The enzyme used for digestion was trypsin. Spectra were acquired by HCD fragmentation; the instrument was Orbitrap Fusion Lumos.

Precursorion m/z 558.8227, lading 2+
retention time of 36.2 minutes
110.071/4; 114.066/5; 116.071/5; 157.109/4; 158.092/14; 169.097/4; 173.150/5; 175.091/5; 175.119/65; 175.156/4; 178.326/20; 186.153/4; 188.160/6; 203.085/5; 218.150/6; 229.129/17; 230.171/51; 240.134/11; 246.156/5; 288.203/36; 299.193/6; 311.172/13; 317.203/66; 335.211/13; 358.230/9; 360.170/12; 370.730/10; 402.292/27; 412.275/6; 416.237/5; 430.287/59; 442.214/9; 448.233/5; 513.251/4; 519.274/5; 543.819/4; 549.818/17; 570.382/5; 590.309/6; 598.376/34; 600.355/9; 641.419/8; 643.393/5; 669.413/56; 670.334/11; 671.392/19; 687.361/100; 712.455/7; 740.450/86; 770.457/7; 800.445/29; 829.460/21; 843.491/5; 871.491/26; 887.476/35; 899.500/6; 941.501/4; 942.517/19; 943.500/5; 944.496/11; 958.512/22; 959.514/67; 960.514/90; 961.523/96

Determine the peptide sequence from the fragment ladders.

The precursor, m/z 558.8227 with charge state 2+, has neutral mass 1115.631 Da.

y series from the C-terminal end, starting value H2O + H+ (19.018):
y1 175.119: +156.101 = R
y2 246.156: +71.037 = A
y4 448.233: +202.077 = a gap that may be A + M, or D + S, or T + T (this step gives no order)
y5 519.274: +71.041 = A
y6 590.309: +71.035 = A
y7 687.361: +97.052 = P
y8 800.445: +113.084 = L/I
From the last y ion to the intact peptide (MH+): 316.19 = S with the terminal +229.16

b series | from N-terminus | start H+ (1.007):
b1 317.203: +316.196 = S with the terminal +229.16
b2 430.287: +113.084 = L/I
b4 598.376: +168.089 = a gap that may be A + P (this step gives no order)
b5 669.413: +71.037 = A
b6 740.450: +71.037 = A
b7 871.491: +131.041 = M
Delta mass, final b ion to full peptide (MH+ minus water): 227.14 = a gap that may be A + R, or L/I + N, or Q + V (this step gives no order)

The match is the peptide (tmt)-SLPAAAMAR. Its calculated mass is 1115.632 Da. The steps do not tell L from I, so the letters chosen there are not shown by the ladders.

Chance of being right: 99%
Fragment assignments:
687.361	y7+
740.450	b6+
317.203	b1+
175.119	y1+
430.287	b2+
669.413	b5+
230.171	whole tag
598.376	b4+
800.445	y8+
402.292	a2+
871.491	b7+
549.818	precursor-H2O++
229.129	y2-NH3+
158.092	y1-NH3+
311.172	int(PAAA)
360.170	y3-NH3+
240.134	int(PAA)
670.334	y7-NH3+
442.214	int(PAAAM)
641.419	a5+
712.455	a6+
412.275	b2-H2O+
590.309	y6+
203.085	int(AM)
519.274	y5+
246.156	y2+
570.382	a4+
175.091	int(AM-CO)
448.233	y4+
843.491	a7+
169.097	int(PA)
157.109	y1-H2O+
513.251	int(PAAAMA)